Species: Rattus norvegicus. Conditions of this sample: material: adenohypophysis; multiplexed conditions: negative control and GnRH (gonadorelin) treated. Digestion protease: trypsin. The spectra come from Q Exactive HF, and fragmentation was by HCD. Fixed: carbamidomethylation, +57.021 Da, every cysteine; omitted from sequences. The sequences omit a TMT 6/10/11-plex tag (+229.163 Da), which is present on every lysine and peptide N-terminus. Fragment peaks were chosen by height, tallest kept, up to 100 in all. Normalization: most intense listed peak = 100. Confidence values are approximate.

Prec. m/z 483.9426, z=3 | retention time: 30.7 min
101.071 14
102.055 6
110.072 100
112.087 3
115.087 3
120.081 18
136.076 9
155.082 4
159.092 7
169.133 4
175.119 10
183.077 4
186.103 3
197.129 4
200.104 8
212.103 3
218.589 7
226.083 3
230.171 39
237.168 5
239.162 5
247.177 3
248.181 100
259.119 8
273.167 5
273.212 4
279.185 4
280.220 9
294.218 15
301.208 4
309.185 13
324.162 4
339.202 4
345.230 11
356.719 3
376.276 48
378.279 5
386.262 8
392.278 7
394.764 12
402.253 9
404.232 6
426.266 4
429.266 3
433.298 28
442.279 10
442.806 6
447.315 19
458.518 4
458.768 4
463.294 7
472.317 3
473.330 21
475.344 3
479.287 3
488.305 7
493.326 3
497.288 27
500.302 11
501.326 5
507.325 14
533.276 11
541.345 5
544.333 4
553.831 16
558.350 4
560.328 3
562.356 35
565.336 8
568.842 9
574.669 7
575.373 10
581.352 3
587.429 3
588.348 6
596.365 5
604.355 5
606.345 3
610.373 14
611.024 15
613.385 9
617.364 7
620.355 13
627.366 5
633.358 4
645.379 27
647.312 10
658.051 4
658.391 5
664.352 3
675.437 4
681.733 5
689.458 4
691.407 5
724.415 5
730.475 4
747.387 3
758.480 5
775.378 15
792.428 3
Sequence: SSENQIWK
Conf.: 90%
Elemental formula: C59[13C]8H106N14[15N]2O19
Monoisotopic mass: 1448.8029 Da
Precursor error: +2.1 ppm
Matched intensity: 21%
Backbone bonds with an ion: 6 of 7
Species: Rattus norvegicus
Observed mass: 1448.806 Da
Residues whose order the peaks leave open: S1-S2
Annotated peaks: [(101.071, "immonium Q"), (102.055, "immonium E"), (159.092, "immonium W"), (230.171, "tag ion"), (273.167, "y2-NH3++"), (376.276, "y1"), (402.253, "y4++"), (404.232, "b2"), (533.276, "b3"), (562.356, "y2"), (647.312, "b4"), (675.437, "y3"), (747.387, "a5"), (775.378, "b5")]